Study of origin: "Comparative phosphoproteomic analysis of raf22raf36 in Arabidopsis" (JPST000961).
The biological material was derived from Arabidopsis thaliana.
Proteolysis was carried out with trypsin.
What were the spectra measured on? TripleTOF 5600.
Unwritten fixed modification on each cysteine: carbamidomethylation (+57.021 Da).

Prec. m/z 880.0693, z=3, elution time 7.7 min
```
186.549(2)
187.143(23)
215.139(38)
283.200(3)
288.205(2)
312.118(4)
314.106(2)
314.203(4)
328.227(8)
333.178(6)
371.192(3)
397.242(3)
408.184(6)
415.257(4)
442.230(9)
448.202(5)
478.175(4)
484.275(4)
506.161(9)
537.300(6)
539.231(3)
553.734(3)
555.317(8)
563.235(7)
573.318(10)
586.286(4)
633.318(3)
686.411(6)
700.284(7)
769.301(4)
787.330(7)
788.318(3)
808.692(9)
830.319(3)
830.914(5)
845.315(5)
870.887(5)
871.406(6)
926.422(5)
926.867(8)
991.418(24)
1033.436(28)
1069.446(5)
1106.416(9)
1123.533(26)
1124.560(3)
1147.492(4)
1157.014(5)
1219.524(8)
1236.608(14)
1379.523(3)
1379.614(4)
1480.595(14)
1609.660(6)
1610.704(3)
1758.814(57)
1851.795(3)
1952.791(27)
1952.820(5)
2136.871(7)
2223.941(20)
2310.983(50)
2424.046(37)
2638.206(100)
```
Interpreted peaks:
m/z 333.178: y3 +ADK
m/z 448.202: y4 +D
m/z 563.235: y5 +D
m/z 700.284: y6 +H
m/z 787.330: y7 +S
m/z 991.418: y9 +GF
m/z 1219.524: y11 +LD
m/z 1480.595: y13 +TC
m/z 1609.660: y14 +E
m/z 1952.791: y17 +TNQ
m/z 1033.436: y18^2 +I
m/z 2223.941: y20 +SA
m/z 2310.983: y21 +S
m/z 2424.046: y22 +I
m/z 808.692: y22^3
m/z 215.139: b2 +TL
m/z 328.227: b3 +I
m/z 415.257: b4 +S
m/z 573.318: b6 +SA
m/z 686.411: b7 +I
m/z 769.301: y7-18
m/z 1147.492: y21-17^2
m/z 397.242: b4-18
m/z 484.275: b5-18
m/z 555.317: b6-18
m/z 187.143: a2
m/z 2638.206: p
Plausible peptides:
- TLISSAITNQETCLDGFSHDDADK: 99%
Modified residues: only the fixed ones | Molecular formula: C109H172N30O44S | Error: -0.1 ppm | Intensity explained: 65% | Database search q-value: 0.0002 | Residues the ladder does not order: T1-L2, S5-A6, T8-Q10, T12-C13, L14-D15, G16-F17, A22-K24